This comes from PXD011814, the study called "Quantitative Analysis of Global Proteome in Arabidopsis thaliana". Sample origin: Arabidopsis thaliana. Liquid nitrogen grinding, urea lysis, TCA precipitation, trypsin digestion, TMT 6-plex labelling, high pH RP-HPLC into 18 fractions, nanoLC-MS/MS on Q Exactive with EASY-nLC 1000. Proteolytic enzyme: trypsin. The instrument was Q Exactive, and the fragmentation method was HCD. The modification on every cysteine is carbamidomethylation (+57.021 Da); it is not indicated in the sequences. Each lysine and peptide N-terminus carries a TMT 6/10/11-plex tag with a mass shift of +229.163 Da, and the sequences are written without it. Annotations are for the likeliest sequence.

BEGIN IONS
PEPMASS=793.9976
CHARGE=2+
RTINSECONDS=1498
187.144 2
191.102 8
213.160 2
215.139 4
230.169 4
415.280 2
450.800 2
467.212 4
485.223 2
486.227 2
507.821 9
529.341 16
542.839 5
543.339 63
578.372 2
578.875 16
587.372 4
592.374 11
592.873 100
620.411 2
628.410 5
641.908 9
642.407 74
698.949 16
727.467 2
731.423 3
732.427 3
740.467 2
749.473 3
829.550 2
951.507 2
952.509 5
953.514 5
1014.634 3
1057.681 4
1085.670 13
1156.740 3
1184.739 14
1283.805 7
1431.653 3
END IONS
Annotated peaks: 191.10 is y2 +TA; 829.55 is b3 +IKE; 1014.63 is b6 +AGG; 507.82 is b6^2; 1085.67 is b7 +A; 543.34 is b7^2; 1184.74 is b8 +V; 592.87 is b8^2; 1283.81 is b9 +V; 642.41 is b9^2; 698.95 is b10^2 +L; 749.47 is b11^2 +T; 740.47 is b11-H2O^2; 1057.68 is a7; 1156.74 is a8; 187.14 is LT-CO internal; 213.16 is VL internal; 215.14 is LT internal; 230.17 is intact tag
Peptide candidates:
* IKEAGGAVVLTA - 99%
Mods: only the fixed ones
Chemical formula: C66[13C]8H129N15[15N]2O20
Cleavages seen: 7 of 11
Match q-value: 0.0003
Neutral mass: 1585.981 Da